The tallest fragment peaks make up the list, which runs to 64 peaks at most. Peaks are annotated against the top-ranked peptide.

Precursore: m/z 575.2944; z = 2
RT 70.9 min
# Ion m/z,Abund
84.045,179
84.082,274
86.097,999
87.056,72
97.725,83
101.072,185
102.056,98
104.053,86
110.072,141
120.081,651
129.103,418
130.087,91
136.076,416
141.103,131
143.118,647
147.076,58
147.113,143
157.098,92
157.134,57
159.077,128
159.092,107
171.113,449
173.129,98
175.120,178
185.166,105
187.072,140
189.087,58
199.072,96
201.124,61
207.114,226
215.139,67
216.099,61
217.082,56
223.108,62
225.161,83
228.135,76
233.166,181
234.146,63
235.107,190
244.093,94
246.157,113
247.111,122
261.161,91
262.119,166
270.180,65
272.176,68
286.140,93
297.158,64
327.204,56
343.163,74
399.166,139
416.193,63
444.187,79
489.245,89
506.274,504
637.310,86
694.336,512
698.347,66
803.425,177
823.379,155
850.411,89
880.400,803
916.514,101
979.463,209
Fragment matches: 84.05 = immonium E-H2O; 86.10 = immonium L/I; 102.06 = immonium E; 104.05 = immonium M; 129.10 = int. VG-CO; 136.08 = immonium Y; 143.12 = a2; 157.10 = int. VG; 159.08 = int. GE-CO; 171.11 = b2; 175.12 = y1; 187.07 = int. GE; 207.11 = int. AY-CO; 235.11 = int. AY; 244.09 = int. GEG; 270.18 = b3; 286.14 = int. VGE; 327.20 = b4; 343.16 = int. VGEG; 489.25 = y4-NH3; 506.27 = y4; 637.31 = y5; 694.34 = y6; 823.38 = y7; 880.40 = y8; 979.46 = y9
Suggested sequence: GIVGEGMPAYR
Estimated confidence: almost certain
Precursor mass error: +8.2 ppm; Share of listed intensity explained: 61%; Bonds covered: 7 of 10; Protein: Uncharacterized protein (NEMVEDRAFT_v1g118966, A7SHV1); Residues: 307-317; Neutral mass: 1148.574 Da; Stretches of unproven order: G1-I2, P8-Y10

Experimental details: Biological source: Nematostella vectensis. The sample: material: whole polyps (3 females pooled); strain: North Carolina population; treatment: control (20 °C, normal conditions). Enzyme: trypsin. Instrument used: Q Exactive. Fragmentation used: HCD.